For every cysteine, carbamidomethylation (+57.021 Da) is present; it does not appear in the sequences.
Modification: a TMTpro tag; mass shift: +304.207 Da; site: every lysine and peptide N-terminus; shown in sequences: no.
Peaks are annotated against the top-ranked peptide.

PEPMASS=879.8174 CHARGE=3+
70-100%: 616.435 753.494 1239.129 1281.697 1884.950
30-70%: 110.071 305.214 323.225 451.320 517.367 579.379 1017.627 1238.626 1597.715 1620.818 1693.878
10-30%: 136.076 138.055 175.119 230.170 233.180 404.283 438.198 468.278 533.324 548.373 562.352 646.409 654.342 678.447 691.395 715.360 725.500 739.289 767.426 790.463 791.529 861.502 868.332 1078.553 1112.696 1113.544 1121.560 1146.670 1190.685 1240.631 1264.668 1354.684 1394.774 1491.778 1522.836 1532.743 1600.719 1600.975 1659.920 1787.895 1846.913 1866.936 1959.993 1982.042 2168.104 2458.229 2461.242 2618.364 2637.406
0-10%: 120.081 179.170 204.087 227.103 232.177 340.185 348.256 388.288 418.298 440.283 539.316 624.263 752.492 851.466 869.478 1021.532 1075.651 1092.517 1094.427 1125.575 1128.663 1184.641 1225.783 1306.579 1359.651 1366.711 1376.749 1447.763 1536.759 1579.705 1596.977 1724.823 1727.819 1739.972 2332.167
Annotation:
  451.320 y1 +K
  579.379 y2 +Q
  678.447 y3 +V
  791.529 y4 +L
  1017.627 y6 +PE
  1146.670 y7 +E
  1447.763 y10 +GED
  1787.895 y13 +PQD
  1884.950 y14 +P
  404.283 b1 +V
  517.367 b2 +L
  616.435 b3 +V
  753.494 b4 +H
  1075.651 b7 +PPQ
  1190.685 b8 +D
  1376.749 b10 +GE
  1491.778 b11 +D
  1620.818 b12 +E
  1846.913 b14 +PE
  1959.993 b15 +L
  562.352 y2-NH3
  1128.663 y7-H2O
  1866.936 y14-H2O
  1021.532 b16-NH3 2+
  725.500 a4
  340.185 internal PEL
  438.198 internal PPQD
  624.263 internal PPQDGE
  110.071 H immonium
  305.214 tag ion
Putative IDs:
1) VLVHPPQDGEDEPELVQK: secure, 99%
Calculated monoisotopic mass: 2636.4307 Da | Explained intensity: 39% | Backbone bonds with an ion: 14 of 17 | Protein: ATP-dependent Clp protease proteolytic subunit (Clpp, A6KQT9) | Position in protein: 301-318 | Species: Rattus norvegicus | Observed mass: 2636.430 Da | Order not shown by the fragments: P6-Q7, G9-E10, P13-E14

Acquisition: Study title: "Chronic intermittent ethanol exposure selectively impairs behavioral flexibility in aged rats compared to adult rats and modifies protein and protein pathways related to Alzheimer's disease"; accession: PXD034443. This sample is of Rattus norvegicus origin. Experimental condition: material: hippocampus; time: aged (70 weeks old at start); tmt mix: ethanol gavage and water gavage rats; fraction: 20. Proteolysis was carried out with trypsin. Spectrometer: Q Exactive HF.